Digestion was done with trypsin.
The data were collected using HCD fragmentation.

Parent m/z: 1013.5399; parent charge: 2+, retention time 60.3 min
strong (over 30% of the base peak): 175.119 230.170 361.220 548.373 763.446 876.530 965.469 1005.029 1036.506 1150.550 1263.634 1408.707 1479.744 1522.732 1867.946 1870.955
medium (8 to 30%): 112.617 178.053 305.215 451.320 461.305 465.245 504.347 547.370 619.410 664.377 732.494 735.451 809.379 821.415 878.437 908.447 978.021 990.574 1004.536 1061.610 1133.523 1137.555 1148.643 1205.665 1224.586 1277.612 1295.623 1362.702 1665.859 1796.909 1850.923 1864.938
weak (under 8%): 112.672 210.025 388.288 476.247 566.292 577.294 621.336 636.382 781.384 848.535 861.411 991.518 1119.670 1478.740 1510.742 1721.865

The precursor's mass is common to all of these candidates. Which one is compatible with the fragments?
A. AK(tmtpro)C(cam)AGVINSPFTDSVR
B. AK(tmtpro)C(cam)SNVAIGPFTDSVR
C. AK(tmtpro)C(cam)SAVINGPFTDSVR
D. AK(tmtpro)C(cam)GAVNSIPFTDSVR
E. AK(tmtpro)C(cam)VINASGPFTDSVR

Candidate E: AK(tmtpro)C(cam)VINASGPFTDSVR.

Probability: 99%
Ions assigned: 361.220 [y_3] | 1150.550 [y_11] | 1036.506 [y_10] | 965.469 [y_9] | 1522.732 [y_14] | 1263.634 [y_12] | 763.446 [b_4] | 876.530 [b_5] | 175.119 [y_1] | 1005.029 [precursor-NH3(2+)] | 504.347 [b_2] | 990.574 [b_6] | 878.437 [y_8] | 1061.610 [b_7] | 664.377 [b_3] | 1362.702 [y_13] | 735.451 [a_4] | 821.415 [y_7] | 1148.643 [b_8] | 305.215 [whole tag] | 1004.536 [precursor-H2O(2+)] | 978.021 [y_15(2+)] | 1205.665 [b_9] | 1133.523 [y_11-NH3] | 1665.859 [b_13] | 848.535 [a_5] | 636.382 [a_3] | 476.247 [y_4] | 861.411 [y_8-NH3] | 577.294 [y_5]